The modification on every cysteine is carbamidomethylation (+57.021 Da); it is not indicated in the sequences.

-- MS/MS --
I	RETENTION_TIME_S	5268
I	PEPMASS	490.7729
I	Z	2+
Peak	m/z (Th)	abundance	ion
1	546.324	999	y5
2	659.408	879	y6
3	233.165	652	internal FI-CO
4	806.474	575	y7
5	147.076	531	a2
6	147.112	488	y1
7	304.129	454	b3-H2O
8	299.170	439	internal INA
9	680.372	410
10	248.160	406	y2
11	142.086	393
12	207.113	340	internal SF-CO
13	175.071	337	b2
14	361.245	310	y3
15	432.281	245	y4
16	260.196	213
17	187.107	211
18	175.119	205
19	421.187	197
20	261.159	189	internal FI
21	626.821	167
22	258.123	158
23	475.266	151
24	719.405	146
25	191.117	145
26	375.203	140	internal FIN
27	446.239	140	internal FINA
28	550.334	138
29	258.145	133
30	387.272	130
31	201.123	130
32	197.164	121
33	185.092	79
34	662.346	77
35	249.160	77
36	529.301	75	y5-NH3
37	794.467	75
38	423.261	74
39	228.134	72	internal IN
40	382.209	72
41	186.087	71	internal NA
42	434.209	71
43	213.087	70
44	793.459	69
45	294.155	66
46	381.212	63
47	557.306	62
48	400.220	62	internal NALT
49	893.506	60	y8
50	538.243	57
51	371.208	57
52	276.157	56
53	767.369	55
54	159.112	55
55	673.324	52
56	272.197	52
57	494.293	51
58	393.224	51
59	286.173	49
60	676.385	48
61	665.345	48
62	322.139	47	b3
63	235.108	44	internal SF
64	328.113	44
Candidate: SSFINALTK - almost certain, 99%
Molecular formula: C44H73N11O14 | Calculated monoisotopic mass: 979.5338 Da | Error: -2.6 ppm | Share of listed intensity explained: 62% | Bond coverage: 8 of 8 | Precursor neutral mass: 979.531 Da | Order not shown by the fragments: none
Probably mixed in: GVHVVTVNDYLVR (3+, m/z 490.94): y1 175.119, b3 294.155, y3 387.272, b4 393.224, y4 550.334

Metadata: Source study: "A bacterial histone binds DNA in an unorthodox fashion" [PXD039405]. Conditions of this sample: organism: Bdellovibrio bacteriovorus; material: cells; extract: whole cell extract; method: Q Exactive, HCD, 120 min gradient. The digestion used trypsin. The technique used to fragment the peptides was HCD.